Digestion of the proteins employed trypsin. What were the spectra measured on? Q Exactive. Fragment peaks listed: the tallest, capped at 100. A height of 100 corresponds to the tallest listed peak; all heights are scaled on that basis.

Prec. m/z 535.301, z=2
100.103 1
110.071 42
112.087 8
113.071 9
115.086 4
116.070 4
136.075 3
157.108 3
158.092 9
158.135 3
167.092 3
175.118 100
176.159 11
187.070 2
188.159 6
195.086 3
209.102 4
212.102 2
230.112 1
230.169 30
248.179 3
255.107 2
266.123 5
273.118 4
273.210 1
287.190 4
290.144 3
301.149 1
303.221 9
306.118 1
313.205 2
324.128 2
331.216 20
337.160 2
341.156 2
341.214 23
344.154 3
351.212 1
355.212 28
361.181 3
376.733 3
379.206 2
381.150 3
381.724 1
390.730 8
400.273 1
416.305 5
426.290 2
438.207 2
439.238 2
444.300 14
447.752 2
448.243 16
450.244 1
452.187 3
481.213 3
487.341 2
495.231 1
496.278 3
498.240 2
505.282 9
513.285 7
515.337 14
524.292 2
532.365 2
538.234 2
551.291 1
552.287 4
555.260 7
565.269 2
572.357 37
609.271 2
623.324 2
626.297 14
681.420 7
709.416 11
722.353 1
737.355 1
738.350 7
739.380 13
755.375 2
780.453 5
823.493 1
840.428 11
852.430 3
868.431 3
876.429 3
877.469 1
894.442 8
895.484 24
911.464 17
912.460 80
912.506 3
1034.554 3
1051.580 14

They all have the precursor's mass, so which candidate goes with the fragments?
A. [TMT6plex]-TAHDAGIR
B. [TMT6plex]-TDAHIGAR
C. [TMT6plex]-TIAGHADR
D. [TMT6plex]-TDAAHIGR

Choose C, [TMT6plex]-TIAGHADR.

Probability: 99%
Annotated peaks: y(1) (175.118); y(2) (290.144); y(3) (361.181); y(4) (498.240); y(5) (555.260); y(6) (626.297); y(7) (739.380); b(1) (331.216); b(2) (444.300); b(3) (515.337); b(4) (572.357); b(5) (709.416); b(5)^2 (355.212); b(6) (780.453); b(6)^2 (390.730); b(7) (895.484); b(7)^2 (448.243); y(1)-18 (157.108); y(1)-17 (158.092); y(2)-17 (273.118); y(3)-17 (344.154); y(4)-17 (481.213); y(5)-17 (538.234); y(6)-17 (609.271); y(7)-17 (722.353); b(2)-18 (426.290); b(6)-18^2 (381.724); b(7)-18 (877.469); b(7)-18^2 (439.238); a(1) (303.221); a(2) (416.305); a(3) (487.341); a(5) (681.420); internal GH-28 (167.092); internal AD (187.070); internal GH (195.086); internal HA (209.102); internal AGH (266.123); internal HAD (324.128); internal AGHA (337.160); internal IAGH (379.206); internal GHAD (381.150); imm. H (110.071); imm. R-17 (112.087); intact tag (230.169)